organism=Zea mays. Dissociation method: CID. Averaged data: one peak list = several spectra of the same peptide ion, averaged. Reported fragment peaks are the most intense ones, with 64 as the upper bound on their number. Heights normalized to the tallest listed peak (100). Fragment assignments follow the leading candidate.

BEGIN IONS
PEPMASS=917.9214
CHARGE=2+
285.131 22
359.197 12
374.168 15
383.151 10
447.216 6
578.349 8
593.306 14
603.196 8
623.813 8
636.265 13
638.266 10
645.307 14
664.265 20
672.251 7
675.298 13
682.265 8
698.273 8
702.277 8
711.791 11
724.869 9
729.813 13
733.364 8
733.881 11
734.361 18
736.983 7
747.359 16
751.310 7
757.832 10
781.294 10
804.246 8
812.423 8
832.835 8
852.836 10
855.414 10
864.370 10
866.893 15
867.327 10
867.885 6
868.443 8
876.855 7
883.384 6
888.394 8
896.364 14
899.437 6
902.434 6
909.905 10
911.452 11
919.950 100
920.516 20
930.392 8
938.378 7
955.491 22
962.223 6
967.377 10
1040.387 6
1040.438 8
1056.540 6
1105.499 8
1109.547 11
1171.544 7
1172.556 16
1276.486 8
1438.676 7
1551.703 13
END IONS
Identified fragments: [(285.13, "b2+"), (359.20, "y3+"), (636.27, "a5+"), (664.27, "b5+"), (682.27, "b12++"), (729.81, "b13-H2O++"), (868.44, "y8+"), (955.49, "y9+"), (967.38, "b8+"), (1056.54, "y10+"), (1171.54, "y11+")]
What it could be:
1. HFDTYDTSGPQNISPR - strong
Modifications: none | Elemental formula: C79H115N23O28 | Share of listed intensity explained: 19% | Backbone bonds with an ion: 7 of 15 | Stretches of unproven order: H1-F2, D3-Y5, G9-N12, S14-R16